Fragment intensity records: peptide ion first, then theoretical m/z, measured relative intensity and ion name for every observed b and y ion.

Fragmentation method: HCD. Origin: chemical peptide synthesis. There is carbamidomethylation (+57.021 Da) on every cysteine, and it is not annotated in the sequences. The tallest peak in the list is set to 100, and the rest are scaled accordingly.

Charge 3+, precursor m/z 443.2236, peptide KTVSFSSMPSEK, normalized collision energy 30
> 147.113 = 31 y1
> 230.624 = 22 y4^2
> 276.155 = 5 y2
> 329.218 = 3 b3
> 363.187 = 17 y3
> 416.250 = 12 b4
> 460.240 = 100 y4
> 563.319 = 19 b5
> 591.279 = 13 b11^2
> 591.281 = 13 y5
> 650.351 = 5 b6
> 678.313 = 18 y6
> 737.383 = 14 b7

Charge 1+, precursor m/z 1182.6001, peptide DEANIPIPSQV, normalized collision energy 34
> 118.086 = 1 y1
> 245.077 = 16 b2
> 246.145 = 13 y2
> 316.114 = 12 b3
> 333.177 = 8 y3
> 430.157 = 34 b4
> 430.230 = 100 y4
> 543.241 = 19 b5
> 543.314 = 1 y5
> 753.378 = 2 b7

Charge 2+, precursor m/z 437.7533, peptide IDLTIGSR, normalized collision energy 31
> 175.119 = 12 y1
> 216.632 = 1 y4^2
> 229.118 = 66 b2
> 262.151 = 4 y2
> 267.156 = 1 y5^2
> 319.172 = 47 y3
> 323.698 = 1 y6^2
> 342.202 = 7 b3
> 381.211 = 1 y7^2
> 432.257 = 71 y4
> 443.250 = 5 b4
> 533.304 = 96 y5
> 646.388 = 100 y6
> 700.388 = 1 b7
> 761.415 = 90 y7

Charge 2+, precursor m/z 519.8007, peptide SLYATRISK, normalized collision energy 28
> 147.113 = 7 y1
> 201.123 = 39 b2
> 234.145 = 8 y2
> 302.692 = 1 y5^2
> 338.211 = 1 y6^2
> 346.690 = 2 b6^2
> 347.229 = 2 y3
> 364.187 = 11 b3
> 403.232 = 1 b7^2
> 419.743 = 80 y7^2
> 435.224 = 2 b4
> 446.748 = 1 b8^2
> 476.285 = 15 y8^2
> 503.330 = 4 y4
> 536.271 = 1 b5
> 604.378 = 24 y5
> 675.415 = 59 y6
> 692.373 = 8 b6
> 805.457 = 5 b7
> 838.478 = 100 y7
> 892.489 = 6 b8
> 951.562 = 1 y8

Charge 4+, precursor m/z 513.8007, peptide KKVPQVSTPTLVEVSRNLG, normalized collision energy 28
> 129.102 = 37 b2^2
> 189.123 = 13 y2
> 323.188 = 10 y6^2
> 356.266 = 6 b3
> 434.766 = 16 b8^2
> 437.243 = 4 y8^2
> 459.267 = 6 y4
> 533.816 = 47 b10^2
> 546.299 = 64 y5
> 590.358 = 100 b11^2
> 622.027 = 6 b17^3
> 639.893 = 28 b12^2
> 645.368 = 74 y6
> 704.414 = 28 b13^2
> 774.410 = 92 y7
> 868.525 = 8 b8
> 873.479 = 21 y8

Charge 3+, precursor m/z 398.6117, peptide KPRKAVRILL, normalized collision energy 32
> 132.102 = 8 y1
> 245.186 = 2 y2
> 340.732 = 1 b6^2
> 382.256 = 3 b3
> 418.783 = 2 b7^2
> 475.325 = 1 b8^2
> 484.840 = 2 y8^2
> 510.351 = 1 b4
> 514.371 = 1 y4
> 531.867 = 1 b9^2
> 533.366 = 100 y9^2
> 613.440 = 2 y5
> 684.477 = 3 y6
> 812.572 = 6 y7

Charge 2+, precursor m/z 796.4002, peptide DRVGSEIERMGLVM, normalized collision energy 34
> 150.058 = 5 y1
> 249.127 = 9 y2
> 272.135 = 10 b2
> 362.211 = 1 y3
> 371.204 = 2 b3
> 428.225 = 1 b4
> 443.717 = 1 b8^2
> 515.257 = 1 b5
> 521.767 = 9 b9^2
> 550.273 = 1 y5
> 587.288 = 2 b10^2
> 615.798 = 3 b11^2
> 644.300 = 8 b6
> 660.836 = 1 y12^2
> 672.340 = 8 b12^2
> 706.374 = 9 y6
> 721.875 = 13 b13^2
> 738.887 = 100 y13^2
> 757.384 = 5 b7
> 835.416 = 3 y7
> 886.427 = 6 b8
> 948.501 = 7 y8
> 1077.543 = 2 y9
> 1164.575 = 3 y10
> 1221.597 = 9 y11
> 1320.665 = 4 y12

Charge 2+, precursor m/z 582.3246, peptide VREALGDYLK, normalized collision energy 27
> 147.113 = 79 y1
> 256.177 = 5 b2
> 260.197 = 30 y2
> 371.198 = 9 b7^2
> 385.219 = 3 b3
> 423.260 = 58 y3
> 452.730 = 10 b8^2
> 456.257 = 3 b4
> 509.272 = 2 b9^2
> 532.790 = 2 y9^2
> 538.287 = 2 y4
> 569.341 = 8 b5
> 595.309 = 8 y5
> 626.362 = 3 b6
> 741.389 = 100 b7
> 779.430 = 3 y7
> 904.452 = 67 b8
> 908.472 = 9 y8
> 1017.536 = 66 b9

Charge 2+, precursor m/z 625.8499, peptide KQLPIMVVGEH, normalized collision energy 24
> 156.077 = 53 y1
> 257.161 = 11 b2
> 285.119 = 3 y2
> 342.141 = 22 y3
> 370.245 = 56 b3
> 441.209 = 21 y4
> 497.773 = 3 y9^2
> 540.278 = 9 y5
> 561.802 = 6 y10^2
> 580.382 = 3 b5
> 671.318 = 9 y6
> 711.422 = 4 b6
> 784.402 = 4 y7
> 810.491 = 10 b7
> 881.455 = 100 y8
> 909.559 = 11 b8
> 966.581 = 3 b9
> 994.539 = 44 y9
> 1095.623 = 25 b10
> 1122.598 = 15 y10

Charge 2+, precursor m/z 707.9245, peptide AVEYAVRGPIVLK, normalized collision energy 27
> 147.113 = 39 y1
> 171.113 = 18 b2
> 260.197 = 52 y2
> 300.155 = 13 b3
> 359.265 = 21 y3
> 463.219 = 4 b4
> 472.253 = 9 b9^2
> 528.795 = 20 b10^2
> 534.256 = 4 b5
> 558.350 = 29 y10^2
> 578.330 = 19 b11^2
> 622.872 = 39 y11^2
> 626.424 = 14 y6
> 634.872 = 4 b12^2
> 672.406 = 4 y12^2
> 782.525 = 12 y7
> 789.425 = 19 b7
> 846.447 = 8 b8
> 881.593 = 17 y8
> 952.630 = 17 y9
> 1056.584 = 49 b10
> 1115.693 = 19 y10
> 1155.652 = 100 b11
> 1244.736 = 17 y11
> 1268.736 = 56 b12